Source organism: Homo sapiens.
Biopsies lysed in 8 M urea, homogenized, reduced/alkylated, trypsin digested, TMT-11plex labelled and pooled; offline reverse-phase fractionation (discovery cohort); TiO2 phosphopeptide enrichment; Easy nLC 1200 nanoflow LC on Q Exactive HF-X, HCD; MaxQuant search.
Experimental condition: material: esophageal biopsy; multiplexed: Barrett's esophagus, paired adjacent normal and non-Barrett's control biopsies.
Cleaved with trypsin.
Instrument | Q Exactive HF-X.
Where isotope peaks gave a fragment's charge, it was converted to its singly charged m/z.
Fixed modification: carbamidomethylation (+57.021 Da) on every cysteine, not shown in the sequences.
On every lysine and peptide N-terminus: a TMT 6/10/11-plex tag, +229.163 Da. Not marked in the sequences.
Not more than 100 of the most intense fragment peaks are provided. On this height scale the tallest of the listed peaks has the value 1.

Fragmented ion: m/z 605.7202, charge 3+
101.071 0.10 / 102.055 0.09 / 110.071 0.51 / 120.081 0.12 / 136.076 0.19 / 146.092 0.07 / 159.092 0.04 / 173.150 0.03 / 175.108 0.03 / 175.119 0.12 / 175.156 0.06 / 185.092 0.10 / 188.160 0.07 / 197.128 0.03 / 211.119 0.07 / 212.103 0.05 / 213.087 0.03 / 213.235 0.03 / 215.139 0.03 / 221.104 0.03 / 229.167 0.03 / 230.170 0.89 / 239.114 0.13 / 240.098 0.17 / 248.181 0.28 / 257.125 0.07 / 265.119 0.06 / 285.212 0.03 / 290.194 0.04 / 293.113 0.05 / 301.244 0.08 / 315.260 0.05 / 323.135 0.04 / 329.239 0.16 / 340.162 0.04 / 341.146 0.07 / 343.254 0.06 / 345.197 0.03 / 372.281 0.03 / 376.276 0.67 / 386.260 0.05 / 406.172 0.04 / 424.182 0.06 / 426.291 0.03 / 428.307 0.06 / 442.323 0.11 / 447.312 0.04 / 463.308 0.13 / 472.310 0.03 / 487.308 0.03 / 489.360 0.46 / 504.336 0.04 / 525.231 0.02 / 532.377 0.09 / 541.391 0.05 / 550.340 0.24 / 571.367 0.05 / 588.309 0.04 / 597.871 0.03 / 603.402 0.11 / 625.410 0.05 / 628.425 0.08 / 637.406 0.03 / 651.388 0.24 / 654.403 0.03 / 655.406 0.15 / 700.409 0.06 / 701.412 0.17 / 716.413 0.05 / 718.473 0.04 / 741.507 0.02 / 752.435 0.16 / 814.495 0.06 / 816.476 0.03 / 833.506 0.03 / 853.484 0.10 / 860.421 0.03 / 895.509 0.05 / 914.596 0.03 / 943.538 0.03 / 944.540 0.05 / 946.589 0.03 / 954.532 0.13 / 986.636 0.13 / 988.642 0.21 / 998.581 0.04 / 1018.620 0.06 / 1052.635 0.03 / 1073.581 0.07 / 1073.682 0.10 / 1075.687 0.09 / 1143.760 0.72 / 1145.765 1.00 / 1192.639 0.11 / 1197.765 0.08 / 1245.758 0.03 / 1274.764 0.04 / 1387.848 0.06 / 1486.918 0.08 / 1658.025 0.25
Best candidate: VVISLQLTAEKR, 0.90
Modified residues: only the fixed ones
Chemical formula: C76[13C]8H149N19[15N]2O22
Cleavages seen: 9 of 11
Protein match: Peroxiredoxin-6 (PRDX6, P30041)
Assignments: tag ion (230.170); b1 (329.239); y1 (175.119); imm. Q (101.071); imm. E (102.055); y2 (532.377); a1 (301.244); y11 (1486.918); b4 (628.425); b2 (428.307); y10 (1387.848); b3 (541.391); y9 (1274.764); y6 (946.589); y5-NH3 (816.476); y5 (833.506); b5 (741.507)